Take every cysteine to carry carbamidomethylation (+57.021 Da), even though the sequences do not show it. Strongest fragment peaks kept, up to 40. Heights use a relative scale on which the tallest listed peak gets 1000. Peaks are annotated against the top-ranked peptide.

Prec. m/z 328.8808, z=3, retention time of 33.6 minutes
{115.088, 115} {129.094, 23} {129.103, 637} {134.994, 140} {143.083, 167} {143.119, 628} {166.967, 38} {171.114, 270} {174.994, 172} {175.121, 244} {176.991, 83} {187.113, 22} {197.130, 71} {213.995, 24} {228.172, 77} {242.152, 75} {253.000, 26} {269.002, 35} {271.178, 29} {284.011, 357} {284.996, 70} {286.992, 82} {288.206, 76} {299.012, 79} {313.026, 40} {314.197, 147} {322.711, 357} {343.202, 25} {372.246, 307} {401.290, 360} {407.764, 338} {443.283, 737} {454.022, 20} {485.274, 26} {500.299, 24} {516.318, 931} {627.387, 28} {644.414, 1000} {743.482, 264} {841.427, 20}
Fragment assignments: 175.121 (y1) | 288.206 (y2) | 401.290 (y3) | 516.318 (y4) | 644.414 (y5) | 322.711 (y5^2+) | 743.482 (y6) | 372.246 (y6^2+) | 407.764 (y7^2+) | 443.283 (y8^2+) | 171.114 (b2) | 242.152 (b3) | 271.178 (y2-NH3) | 627.387 (y5-NH3) | 314.197 (y5-NH3^2+) | 143.119 (a2) | 115.088 (AA-CO internal) | 143.083 (AA internal) | 228.172 (VK internal) | 343.202 (VKD internal)
Putative peptide: VAAVKDLIR
How sure: 0.99
Modified residues: none; Mass error: +7.9 ppm; Matched intensity: 76%; Bonds covered: 8 of 8; Protein: Rho GTPase-activating protein 12 (ARHGAP12, Q8IWW6); Position in protein: 762-770; Measured neutral mass: 983.621 Da; Order not fixed by the main ion series: none

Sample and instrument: Sampled organism(s): Homo sapiens. Digestion was done with trypsin. Fragmentation = HCD.